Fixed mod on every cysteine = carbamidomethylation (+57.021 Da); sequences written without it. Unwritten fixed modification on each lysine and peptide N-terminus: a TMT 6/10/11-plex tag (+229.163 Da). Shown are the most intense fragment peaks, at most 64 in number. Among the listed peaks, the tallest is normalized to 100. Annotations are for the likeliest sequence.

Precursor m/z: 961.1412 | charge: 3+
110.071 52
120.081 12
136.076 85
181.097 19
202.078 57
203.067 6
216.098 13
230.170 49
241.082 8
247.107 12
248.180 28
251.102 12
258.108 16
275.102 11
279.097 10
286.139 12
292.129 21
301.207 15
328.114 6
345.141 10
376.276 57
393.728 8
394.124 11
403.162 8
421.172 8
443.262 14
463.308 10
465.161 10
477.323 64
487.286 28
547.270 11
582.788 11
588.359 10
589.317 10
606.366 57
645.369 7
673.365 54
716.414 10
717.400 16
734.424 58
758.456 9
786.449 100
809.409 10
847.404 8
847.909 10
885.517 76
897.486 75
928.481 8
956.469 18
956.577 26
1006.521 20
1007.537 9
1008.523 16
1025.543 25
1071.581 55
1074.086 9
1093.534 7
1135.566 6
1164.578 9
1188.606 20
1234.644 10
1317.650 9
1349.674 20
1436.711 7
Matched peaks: {"y1": 376.28, "y2": 477.32, "y3": 606.37, "y4": 734.42, "y5": 897.49, "y6": 1025.54, "y7": 1188.61, "y8": 1317.65, "b1": 301.21, "b2": 487.29, "b3": 673.37, "b4": 786.45, "b5": 885.52, "b7": 1071.58, "b8": 1234.64, "b9": 1349.67, "b10": 1436.71, "y3-H2O": 588.36, "y4-H2O": 716.41, "y4-NH3": 717.40, "y6-H2O": 1007.54, "y6-NH3": 1008.52, "a3": 645.37, "a4": 758.46, "int DS": 203.07, "int SQ": 216.10, "int DY-CO": 251.10, "int QE": 258.11, "int DY": 279.10, "int VAD": 286.14, "int YQ": 292.13, "int SQE": 345.14, "int DYD": 394.12, "int QEY-H2O": 403.16, "int QEY": 421.17, "int ADYD": 465.16, "immonium Y": 136.08, "tag ion": 230.17}
Candidates, best first:
1. AWWIVADYDSQEYQYQETK (confidence 99%)
PTMs: only the fixed ones; Elemental formula: C128[13C]8H191N27[15N]2O40; Matched intensity: 73%; Bonds covered: 17 of 18; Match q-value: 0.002; From protein: Glycoside hydrolase family 97 protein (QX233_10940, A0AAJ1VMR0); Neutral mass: 2880.402 Da; Order not fixed by the main ion series: A6-D7

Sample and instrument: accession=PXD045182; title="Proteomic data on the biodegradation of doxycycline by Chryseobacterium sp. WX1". Source species: Chryseobacterium sp. P567. Sample conditions: strain: WX1; material: cells; time: 24 h; medium: doxycycline degradation medium. Digestion of the proteins employed trypsin. Acquired on Orbitrap Exploris 480 with HCD.